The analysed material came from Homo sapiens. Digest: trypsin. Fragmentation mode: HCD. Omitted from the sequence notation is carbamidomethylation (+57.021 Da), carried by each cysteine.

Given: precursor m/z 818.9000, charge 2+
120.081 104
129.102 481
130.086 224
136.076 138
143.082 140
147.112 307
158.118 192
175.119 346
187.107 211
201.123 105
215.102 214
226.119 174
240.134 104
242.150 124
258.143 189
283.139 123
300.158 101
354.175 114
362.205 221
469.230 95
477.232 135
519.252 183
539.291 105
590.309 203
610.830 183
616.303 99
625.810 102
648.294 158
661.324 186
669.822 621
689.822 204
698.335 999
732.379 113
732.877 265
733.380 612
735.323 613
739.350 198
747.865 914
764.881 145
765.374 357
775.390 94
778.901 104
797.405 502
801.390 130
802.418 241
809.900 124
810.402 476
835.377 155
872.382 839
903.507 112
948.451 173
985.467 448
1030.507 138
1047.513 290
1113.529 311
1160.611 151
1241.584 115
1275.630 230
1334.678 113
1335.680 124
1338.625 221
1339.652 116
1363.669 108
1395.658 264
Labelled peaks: y(1) = 175.119 | y(4) = 519.252 | y(5) = 648.294 | y(6) = 735.323 | y(7) = 872.382 | y(8) = 985.467 | y(9) = 1113.529 | y(10) = 1241.584 | y(11) = 1338.625 | y(11)^2+ = 669.822 | y(12) = 1395.658 | y(12)^2+ = 698.335 | y(13)^2+ = 747.865 | b(1) = 143.082 | b(2) = 242.150 | y(12)-NH3^2+ = 689.822 | y(13)-NH3^2+ = 739.350 | parent-H2O^2+ = 809.900 | internal PQ = 226.119 | internal GPQ = 283.139 | internal PQQ = 354.175
Candidate peptides: {"[Carbamyl]-VVGPQQLHSETNER": "high, 99%"}
Monoisotopic mass: 1635.7965 Da; Mass error: -6.7 ppm; Protein match: Mitochondrial import inner membrane translocase subunit Tim29 (TIMM29, Q9BSF4); Residues: 198-211; Protein's organism: Homo sapiens; Order taken from the database: T11-E13